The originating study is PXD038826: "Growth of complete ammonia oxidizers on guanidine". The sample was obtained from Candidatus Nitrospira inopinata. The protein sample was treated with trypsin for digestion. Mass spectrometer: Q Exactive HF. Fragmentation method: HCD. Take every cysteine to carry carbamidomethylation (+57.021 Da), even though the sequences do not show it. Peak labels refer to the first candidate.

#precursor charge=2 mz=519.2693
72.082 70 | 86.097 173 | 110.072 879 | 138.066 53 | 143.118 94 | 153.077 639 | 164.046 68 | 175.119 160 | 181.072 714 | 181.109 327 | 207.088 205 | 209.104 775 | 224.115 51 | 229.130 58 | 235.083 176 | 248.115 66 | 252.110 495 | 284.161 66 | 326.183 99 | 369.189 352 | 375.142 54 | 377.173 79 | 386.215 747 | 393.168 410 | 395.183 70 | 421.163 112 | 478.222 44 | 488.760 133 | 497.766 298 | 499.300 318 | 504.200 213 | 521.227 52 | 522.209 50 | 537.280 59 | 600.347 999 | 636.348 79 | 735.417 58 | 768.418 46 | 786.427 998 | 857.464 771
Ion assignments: y1 175.119 | y4 386.215 | y5 499.300 | y6 600.347 | y7 786.427 | y8 857.464 | b1 181.072 | b2 252.110 | y4-NH3 369.189 | y7-H2O 768.418 | b4-H2O 521.227 | a1 153.077 | a2 224.115 | L/I immonium 86.097 | H immonium 110.072
Assignment: [Carbamyl]-HAWTLPGGR - 90%
Calculated mass: 1036.5203 Da
Bond coverage: 6 of 8
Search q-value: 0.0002
Protein match: Serine protease (NITINOP_1488, A0A0S4KRT8)
Protein's organism: Candidatus Nitrospira
Residues the ladder does not order: P6-G8